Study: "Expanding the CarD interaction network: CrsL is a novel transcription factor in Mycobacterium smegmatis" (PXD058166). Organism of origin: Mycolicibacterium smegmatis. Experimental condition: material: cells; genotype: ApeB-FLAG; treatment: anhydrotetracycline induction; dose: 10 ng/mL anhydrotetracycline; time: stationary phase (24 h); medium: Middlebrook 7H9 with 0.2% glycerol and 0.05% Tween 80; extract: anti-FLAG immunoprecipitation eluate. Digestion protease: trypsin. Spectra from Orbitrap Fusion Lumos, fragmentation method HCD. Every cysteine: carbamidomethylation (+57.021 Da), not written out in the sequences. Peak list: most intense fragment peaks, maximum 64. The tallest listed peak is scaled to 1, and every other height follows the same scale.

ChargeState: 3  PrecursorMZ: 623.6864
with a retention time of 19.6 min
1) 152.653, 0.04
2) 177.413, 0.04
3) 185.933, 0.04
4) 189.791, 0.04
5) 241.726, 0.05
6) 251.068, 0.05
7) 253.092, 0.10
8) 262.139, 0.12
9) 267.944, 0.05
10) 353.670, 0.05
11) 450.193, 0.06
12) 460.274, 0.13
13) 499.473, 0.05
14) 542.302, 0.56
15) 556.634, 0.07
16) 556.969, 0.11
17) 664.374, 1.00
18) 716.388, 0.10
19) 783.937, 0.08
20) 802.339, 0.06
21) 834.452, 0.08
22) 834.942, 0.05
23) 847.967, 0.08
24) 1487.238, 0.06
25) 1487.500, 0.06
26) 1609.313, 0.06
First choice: LAPRPVERPPVDPAAQR
Match confidence: strong
Mods: none | Formula: C82H137N27O23 | Calculated monoisotopic mass: 1868.0381 Da | Intensity explained: 63% | Cleavages seen: 5 of 16 | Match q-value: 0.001 | Protein: Trypsin (MSMEG_5070, A0R2D2) | Organism: Mycolicibacterium smegmatis
Matched peaks:
* 664.374 = b12²⁺
* 542.302 = y5
* 460.274 = b8²⁺
* 716.388 = y13²⁺
* 783.937 = b15²⁺
* 847.967 = b16²⁺
* 834.452 = y15-NH3²⁺